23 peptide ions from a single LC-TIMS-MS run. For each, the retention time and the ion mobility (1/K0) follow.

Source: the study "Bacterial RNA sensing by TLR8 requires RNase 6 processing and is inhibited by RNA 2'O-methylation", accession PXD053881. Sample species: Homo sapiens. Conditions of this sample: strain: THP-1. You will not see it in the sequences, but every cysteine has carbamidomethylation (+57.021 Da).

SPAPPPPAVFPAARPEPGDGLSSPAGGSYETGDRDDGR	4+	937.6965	58.4	1.036
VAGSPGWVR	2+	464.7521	22.4	0.774
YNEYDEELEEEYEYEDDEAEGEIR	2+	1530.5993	70.9	1.356
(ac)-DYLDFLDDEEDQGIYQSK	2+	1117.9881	88.5	1.218
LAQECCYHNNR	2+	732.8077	6.7	0.969
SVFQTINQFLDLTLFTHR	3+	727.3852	95.2	0.958
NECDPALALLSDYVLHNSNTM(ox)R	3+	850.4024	86.7	1.011
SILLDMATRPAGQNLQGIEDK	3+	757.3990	69.4	0.877
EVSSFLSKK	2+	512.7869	8.8	0.854
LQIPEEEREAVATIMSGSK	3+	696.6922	74.4	0.876
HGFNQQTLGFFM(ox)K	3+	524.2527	53.0	0.820
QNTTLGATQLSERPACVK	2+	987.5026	31.2	1.227
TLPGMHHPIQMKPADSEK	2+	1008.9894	20.7	1.165
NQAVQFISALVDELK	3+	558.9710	94.4	0.847
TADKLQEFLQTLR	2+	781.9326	75.6	1.036
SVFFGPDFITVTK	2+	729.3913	82.3	0.999
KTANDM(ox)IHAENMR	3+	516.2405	7.3	0.834
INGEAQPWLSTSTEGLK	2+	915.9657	60.3	1.087
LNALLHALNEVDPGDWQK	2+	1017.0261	79.3	1.253
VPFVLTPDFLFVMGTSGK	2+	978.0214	94.7	1.162
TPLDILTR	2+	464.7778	57.5	0.813
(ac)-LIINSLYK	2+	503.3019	76.5	0.845
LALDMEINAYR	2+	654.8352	67.2	0.942